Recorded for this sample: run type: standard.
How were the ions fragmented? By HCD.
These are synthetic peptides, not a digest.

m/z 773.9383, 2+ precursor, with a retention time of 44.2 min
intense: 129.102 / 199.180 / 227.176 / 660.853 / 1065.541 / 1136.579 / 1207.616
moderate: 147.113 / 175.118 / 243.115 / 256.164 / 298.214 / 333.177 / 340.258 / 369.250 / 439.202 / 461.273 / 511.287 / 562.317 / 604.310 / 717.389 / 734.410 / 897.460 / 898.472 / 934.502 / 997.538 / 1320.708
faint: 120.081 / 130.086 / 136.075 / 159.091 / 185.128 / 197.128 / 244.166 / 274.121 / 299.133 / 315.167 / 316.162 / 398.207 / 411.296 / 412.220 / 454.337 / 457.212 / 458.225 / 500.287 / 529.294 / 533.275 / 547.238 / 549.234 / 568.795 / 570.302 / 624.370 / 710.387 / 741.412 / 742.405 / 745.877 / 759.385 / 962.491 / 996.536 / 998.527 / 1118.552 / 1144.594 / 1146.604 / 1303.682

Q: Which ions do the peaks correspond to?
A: 129.102 -> y_1-18, 130.086 -> y_1-17, 147.113 -> y_1, 185.128 -> internal-LA, 199.180 -> a_2, 227.176 -> b_2, 256.164 -> internal-LAA, 274.121 -> internal-C(+57.02)L, 298.214 -> internal-LLA, 315.167 -> y_3-18, 333.177 -> y_3, 340.258 -> b_3, 369.250 -> internal-LLAA, 411.296 -> b_4, 461.273 -> y_4, 533.275 -> y_9^2+, 562.317 -> y_5, 568.795 -> y_10^2+, 604.310 -> y_11^2+, 660.853 -> y_12^2+, 717.389 -> y_13^2+, 934.502 -> y_8, 1065.541 -> y_9, 1136.579 -> y_10, 1207.616 -> y_11, 1303.682 -> y_12-17, 1320.708 -> y_12

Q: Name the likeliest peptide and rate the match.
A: ILLAAMC(+57.02)LVTKGEK (near certain)